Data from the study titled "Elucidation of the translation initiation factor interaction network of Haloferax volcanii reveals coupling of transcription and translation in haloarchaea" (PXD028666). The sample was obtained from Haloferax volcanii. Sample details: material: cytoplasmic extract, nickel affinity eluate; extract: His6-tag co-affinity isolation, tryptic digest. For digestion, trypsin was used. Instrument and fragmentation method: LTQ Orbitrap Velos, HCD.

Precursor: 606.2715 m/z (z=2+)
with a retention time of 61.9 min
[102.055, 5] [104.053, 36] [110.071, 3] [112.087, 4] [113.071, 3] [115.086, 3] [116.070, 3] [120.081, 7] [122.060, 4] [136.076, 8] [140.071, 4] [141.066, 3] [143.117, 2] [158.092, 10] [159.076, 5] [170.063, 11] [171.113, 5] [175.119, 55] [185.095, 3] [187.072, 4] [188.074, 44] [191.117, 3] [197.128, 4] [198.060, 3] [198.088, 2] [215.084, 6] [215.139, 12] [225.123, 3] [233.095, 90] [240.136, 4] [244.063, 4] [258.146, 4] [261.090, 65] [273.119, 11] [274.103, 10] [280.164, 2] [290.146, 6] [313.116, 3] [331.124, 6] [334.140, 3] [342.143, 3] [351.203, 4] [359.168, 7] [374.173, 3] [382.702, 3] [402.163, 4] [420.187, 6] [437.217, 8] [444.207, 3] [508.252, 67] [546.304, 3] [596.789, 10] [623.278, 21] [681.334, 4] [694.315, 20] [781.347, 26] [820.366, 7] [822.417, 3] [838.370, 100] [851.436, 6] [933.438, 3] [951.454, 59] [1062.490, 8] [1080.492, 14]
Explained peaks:
y(8)	838.370
a(2)	233.095
y(4)	508.252
b(2)	261.090
y(9)	951.454
y(1)	175.119
imm M	104.053
y(7)	781.347
y(5)	623.278
y(6)	694.315
y(10)	1080.492
y(2)-NH3	273.119
internal SAD	274.103
y(1)-NH3	158.092
y(10)-H2O	1062.490
y(3)	437.217
y(8)-H2O	820.366
imm F	120.081
y(3)-NH3	420.187
y(2)	290.146
internal GSAD	331.124
internal SA	159.076
imm E	102.055
internal LG	171.113
internal LGS	258.146
internal LGS-H2O	240.136
imm R-NH3	112.087
internal AD	187.072
b(3)	374.173
y(9)-H2O	933.438
internal SA-H2O	141.066
internal DAF	334.140
internal LG-CO	143.117
Plausible peptides:
1) MELGSADAFDR (0.99)
Monoisotopic mass: 1210.5288 Da | Error: -0.3 ppm | Bonds covered: 10 of 10 | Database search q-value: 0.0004 | Protein: Glutamate--cysteine ligase (gshA, D4GZN2) | Location: 1-11 | Species: Haloferax volcanii | Measured neutral mass: 1210.528 Da